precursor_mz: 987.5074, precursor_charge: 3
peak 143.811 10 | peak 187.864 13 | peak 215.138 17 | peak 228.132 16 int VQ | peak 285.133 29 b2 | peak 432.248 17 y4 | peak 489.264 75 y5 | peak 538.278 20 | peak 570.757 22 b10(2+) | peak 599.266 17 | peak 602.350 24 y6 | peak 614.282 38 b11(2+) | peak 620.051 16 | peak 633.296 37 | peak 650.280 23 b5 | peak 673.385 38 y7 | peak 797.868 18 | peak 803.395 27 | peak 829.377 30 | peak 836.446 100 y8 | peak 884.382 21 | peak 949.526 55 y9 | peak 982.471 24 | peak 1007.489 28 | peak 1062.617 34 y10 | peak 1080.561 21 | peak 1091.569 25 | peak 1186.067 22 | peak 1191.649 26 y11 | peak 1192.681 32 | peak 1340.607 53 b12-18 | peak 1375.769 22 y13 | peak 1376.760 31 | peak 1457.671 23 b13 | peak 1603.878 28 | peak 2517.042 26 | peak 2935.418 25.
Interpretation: FHFMSPPPAQSMVQALELLYALGGLDK
Estimated probability: 99%
Monoisotopic mass: 2959.4976 Da; Error: +0.9 ppm; Backbone bonds with an ion: 14 of 26; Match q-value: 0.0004; Protein match: Probable ATP-dependent RNA helicase DHX35 (DHX35, Q9H5Z1); Residues: 445-471

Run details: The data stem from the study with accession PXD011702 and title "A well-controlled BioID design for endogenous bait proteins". Sample species: Homo sapiens. Experimental condition: strain: HCT116; material: cells; treatment: doxorubicin and biotin; dose: doxorubicin 1 µM; biotin 50 µM; time: 24 h; medium: McCoy's 5A with dialyzed FBS; extract: streptavidin enrichment of biotinylated proteins. The digesting enzyme was trypsin. Spectra were acquired on Q Exactive. Fragments with a clear isotope pattern were recalculated as singly charged ions.